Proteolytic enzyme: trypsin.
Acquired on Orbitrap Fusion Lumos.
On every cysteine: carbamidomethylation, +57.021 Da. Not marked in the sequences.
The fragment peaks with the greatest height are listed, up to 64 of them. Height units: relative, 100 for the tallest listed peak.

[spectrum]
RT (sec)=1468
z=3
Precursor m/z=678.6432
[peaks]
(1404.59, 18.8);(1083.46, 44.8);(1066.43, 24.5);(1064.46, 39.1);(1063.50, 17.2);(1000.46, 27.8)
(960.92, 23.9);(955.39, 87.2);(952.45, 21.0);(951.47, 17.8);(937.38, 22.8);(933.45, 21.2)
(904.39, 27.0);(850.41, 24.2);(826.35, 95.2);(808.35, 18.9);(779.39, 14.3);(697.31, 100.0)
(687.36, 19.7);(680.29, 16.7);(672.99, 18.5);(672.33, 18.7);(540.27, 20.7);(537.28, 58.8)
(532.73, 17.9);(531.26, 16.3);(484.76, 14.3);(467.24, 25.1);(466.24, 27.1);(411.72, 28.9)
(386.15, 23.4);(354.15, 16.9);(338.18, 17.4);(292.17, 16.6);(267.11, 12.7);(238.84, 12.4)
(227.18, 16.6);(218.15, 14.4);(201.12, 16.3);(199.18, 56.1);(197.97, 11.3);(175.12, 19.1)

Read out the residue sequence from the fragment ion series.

Neutral precursor mass: 2032.908 Da, from m/z 678.6432 at charge 3+.

Reading from the C-terminal end, the y series starts at water plus a proton (19.018):
y1 175.12: +156.10 = R
y2 338.18: +163.06 = Y
y3 466.24: +128.06 = Q
y4 537.28: +71.04 = A
y5 697.31: +160.03 = C(+57.02)
y6 826.35: +129.04 = E
y7 955.39: +129.04 = E
y8 1083.46: +128.07 = Q
y(n) 1404.59: +321.13 = an unassigned stretch
Remainder from the last y ion to MH+: 629.33 = an unassigned stretch

b series, reading in from the N-terminus, initial value a proton (1.007):
b2 227.18: +226.17 = a mass that would fit L/I + L/I
b(n) 687.36: +460.18 = an unassigned stretch
b(n) 850.41: +163.05 = Y
b(n) 951.47: +101.06 = T

From b 227.18, y 1404.59 and the neutral mass: 403.15 = an unassigned stretch
From b 687.36, y 1404.59 and the neutral mass: 57.03 = G

So far the sequence reads <226.17><403.15>GYTQEECAQYR, with masses in place of the unread parts.

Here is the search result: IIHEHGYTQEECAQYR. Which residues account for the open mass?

II weighs 226.168, for the gap of 226.17.
HEH weighs 403.160, for the gap of 403.15.
Whole peptide: calculated 2032.906 Da, measured 2032.908.

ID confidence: 99%
Peak assignments: 697.31 -> y5, 826.35 -> y6, 955.39 -> y7, 537.28 -> y4, 199.18 -> a2, 1083.46 -> y8, 466.24 -> y3, 904.39 -> y14++, 467.24 -> b8-H2O++, 1066.43 -> y8-NH3, 850.41 -> b7, 960.92 -> y15++, 937.38 -> y7-H2O, 933.45 -> b8-H2O, 540.27 -> b9++, 687.36 -> b6, 175.12 -> y1, 808.35 -> y6-H2O, 1404.59 -> y11, 951.47 -> b8, 338.18 -> y2, 680.29 -> y5-NH3, 227.18 -> b2, 531.26 -> b9-H2O++, 267.11 -> internal-HE